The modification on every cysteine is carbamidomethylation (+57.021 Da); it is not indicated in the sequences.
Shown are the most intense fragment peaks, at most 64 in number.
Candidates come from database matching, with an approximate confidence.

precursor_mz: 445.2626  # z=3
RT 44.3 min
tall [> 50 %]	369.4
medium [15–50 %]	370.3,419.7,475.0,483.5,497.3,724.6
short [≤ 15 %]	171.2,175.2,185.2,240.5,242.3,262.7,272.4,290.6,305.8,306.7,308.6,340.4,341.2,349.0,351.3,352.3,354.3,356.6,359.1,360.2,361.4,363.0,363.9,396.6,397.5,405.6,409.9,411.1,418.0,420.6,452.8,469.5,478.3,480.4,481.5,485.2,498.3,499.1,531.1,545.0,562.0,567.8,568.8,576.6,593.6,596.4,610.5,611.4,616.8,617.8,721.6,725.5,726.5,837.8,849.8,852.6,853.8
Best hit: LVHFVQIQPPR
ID confidence: 0.99
Mods: none
Molecular formula: C63H100N18O14
Precursor mass error: -0.5 ppm
Matched intensity: 55%
Bonds covered: 4 of 10
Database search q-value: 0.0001
Order not fixed by the main ion series: L1-V5, I7-Q8
Assignments:
- 175.2: y1 +R
- 369.4: y3 +PP
- 610.5: y5 +IQ
- 305.8: y5 2+
- 596.4: b5
- 724.6: b6 +Q
- 363.0: b6 2+
- 483.5: b8 2+ +IQ
- 351.3: y3-H2O
- 419.7: y7 2+ or b7 2+
- 497.3: y4 or b4
- 370.3: y3 iso1
- 611.4: y5 iso1

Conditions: The sample under study is from Sus scrofa domesticus. Sample details: strain: Pietrain; material: epididymal spermatozoa; health: mature fertile; fraction: gel band 14; extract: SDS extraction, SDS-PAGE in-gel tryptic digest. Digestion enzyme: trypsin. Instrument = LTQ Orbitrap Velos; fragmentation = CID. The fragment scans are low resolution (about ±0.5 m/z).